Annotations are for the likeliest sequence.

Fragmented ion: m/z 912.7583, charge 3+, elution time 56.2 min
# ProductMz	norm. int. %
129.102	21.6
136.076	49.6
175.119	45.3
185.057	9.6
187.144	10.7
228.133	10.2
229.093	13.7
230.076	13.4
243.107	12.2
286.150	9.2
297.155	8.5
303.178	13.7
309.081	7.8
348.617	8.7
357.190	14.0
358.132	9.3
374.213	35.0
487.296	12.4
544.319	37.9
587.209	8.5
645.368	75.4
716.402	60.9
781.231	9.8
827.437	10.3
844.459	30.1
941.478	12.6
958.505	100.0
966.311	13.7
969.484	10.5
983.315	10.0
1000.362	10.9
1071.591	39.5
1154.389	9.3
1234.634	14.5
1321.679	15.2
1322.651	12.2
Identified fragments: y1 +R (175.12) | y2 +Q (303.18) | y3 +A (374.21) | y4 +L (487.30) | y5 +G (544.32) | y6 +T (645.37) | y7 +A (716.40) | y8 +Q (844.46) | y9 +N (958.51) | y10 +I (1071.59) | y11 +Y (1234.63) | y12 +S (1321.68) | b5 (587.21) | b9 (1000.36) | y2-17 (286.15) | y3-17 (357.19) | y8-17 (827.44) | y9-17 (941.48) | int(LN) (228.13) | int(NN) (229.09) | int(DN) (230.08) | int(NQ) (243.11) | imm. Y (136.08)
Sequence: [Acetyl]-SDNNNNNNASTLNSYINQATGLAQR
Estimated probability: 0.99
Mods: acetylation on the N-terminus
Formula: C109H174N38O45
Theoretical neutral mass: 2735.2495 Da
Matched intensity: 82%
Bonds covered: 14 of 24
From protein: CsbD-like domain-containing protein (CNMCM8927_006962, A0AAN6BPF5)

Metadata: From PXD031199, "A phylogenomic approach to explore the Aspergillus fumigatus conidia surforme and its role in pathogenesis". The sample: material: conidial surface peptides (trypsin shaving); medium: potato dextrose agar. Proteins were cut into peptides with trypsin. Note that the instrument was Q Exactive HF.